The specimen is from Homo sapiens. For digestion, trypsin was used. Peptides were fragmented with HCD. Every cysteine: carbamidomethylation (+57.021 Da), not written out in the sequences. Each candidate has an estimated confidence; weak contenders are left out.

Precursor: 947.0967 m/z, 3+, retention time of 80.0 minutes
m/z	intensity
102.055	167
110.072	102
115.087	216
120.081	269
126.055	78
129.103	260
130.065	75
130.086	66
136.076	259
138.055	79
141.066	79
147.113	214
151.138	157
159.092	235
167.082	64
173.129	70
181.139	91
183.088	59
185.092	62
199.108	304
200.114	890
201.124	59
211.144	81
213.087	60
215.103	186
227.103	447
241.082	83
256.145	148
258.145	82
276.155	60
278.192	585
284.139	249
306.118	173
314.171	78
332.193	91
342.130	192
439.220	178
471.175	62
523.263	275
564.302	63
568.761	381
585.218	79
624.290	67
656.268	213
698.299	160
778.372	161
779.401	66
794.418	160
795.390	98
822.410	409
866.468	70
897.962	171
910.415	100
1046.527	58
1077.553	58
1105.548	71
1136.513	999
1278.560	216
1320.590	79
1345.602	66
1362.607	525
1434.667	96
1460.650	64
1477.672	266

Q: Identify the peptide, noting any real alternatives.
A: (carb)-RPPEPTTPWQEDPEPEDENLYEK 99%

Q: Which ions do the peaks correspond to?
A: 102.055 is immonium E, 129.103 is y1-H2O, 130.086 is y1-NH3, 136.076 is immonium Y, 147.113 is y1, 159.092 is immonium W, 185.092 is int(DP-CO), 199.108 is int(PT), 200.114 is b1, 213.087 is int(DP), 227.103 is int(PE), 256.145 is int(PW-CO), 258.145 is y2-H2O, 276.155 is y2, 284.139 is int(PW), 342.130 is int(EDP), 439.220 is y3, 471.175 is int(EDPE), 523.263 is b4, 568.761 is y9 2+, 585.218 is int(PEDEN), 656.268 is int(PWQED), 698.299 is int(PEDENL), 794.418 is a7, 795.390 is y6, 822.410 is b7, 910.415 is y7, 1077.553 is a9, 1105.548 is b9, 1136.513 is y9, 1320.590 is y22 2+, 1362.607 is y11, 1460.650 is b12-NH3, 1477.672 is b12

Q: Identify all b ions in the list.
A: b1, b4, b7, b9 and b12.